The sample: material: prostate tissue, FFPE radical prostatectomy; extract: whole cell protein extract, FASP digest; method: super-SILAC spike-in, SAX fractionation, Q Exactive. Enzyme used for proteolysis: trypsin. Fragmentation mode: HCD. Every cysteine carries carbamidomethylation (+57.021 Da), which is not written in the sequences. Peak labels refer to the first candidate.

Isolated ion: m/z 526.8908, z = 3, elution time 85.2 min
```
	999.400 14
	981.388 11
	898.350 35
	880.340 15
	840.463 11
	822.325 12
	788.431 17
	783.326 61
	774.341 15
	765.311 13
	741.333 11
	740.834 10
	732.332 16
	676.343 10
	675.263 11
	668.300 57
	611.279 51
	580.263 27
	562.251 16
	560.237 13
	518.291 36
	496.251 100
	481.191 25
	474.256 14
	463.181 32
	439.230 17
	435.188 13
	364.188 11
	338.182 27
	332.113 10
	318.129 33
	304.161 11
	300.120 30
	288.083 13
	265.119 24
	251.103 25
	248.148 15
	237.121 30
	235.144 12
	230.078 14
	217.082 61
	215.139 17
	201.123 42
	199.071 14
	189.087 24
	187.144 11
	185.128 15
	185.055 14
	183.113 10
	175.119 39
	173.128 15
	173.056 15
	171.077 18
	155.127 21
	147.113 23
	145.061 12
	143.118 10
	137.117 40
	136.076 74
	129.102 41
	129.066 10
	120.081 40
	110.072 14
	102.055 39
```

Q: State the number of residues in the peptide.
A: 14 amino acid residues.

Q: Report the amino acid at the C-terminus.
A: Arginine, symbol R.

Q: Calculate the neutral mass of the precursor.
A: 1577.651 Da, obtained as 3 × (m/z − 1.00728).

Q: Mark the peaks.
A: immonium Y 136.076 | int N[+0.9840]G-CO 145.061 | int N[+0.9840]G 173.056 | int VT-CO 173.128 | y1+ 175.119 | int VT-H2O 183.113 | a2+ 189.087 | b2-H2O+ 199.071 | int VT 201.123 | b2+ 217.082 | int GDG 230.078 | int TY-CO 237.121 | int TY 265.119 | int DN[+0.9840]G 288.083 | b3-H2O+ 300.120 | b3+ 318.129 | y2+ 338.182 | int TYV 364.188 | y3+ 439.230 | b4-H2O+ 463.181 | b4+ 481.191 | y4+ 496.251 | b5-H2O+ 562.251 | b5+ 580.263 | y5+ 611.279 | y6+ 668.300 | y7-H2O+ 765.311 | y7+ 783.326 | y8-H2O+ 880.340 | y8+ 898.350 | y9-H2O+ 981.388 | y9+ 999.400

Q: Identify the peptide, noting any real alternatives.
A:
* TDTYVTDN[+0.9840]GDGTYR	99%

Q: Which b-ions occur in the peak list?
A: b2, b3, b4 and b5.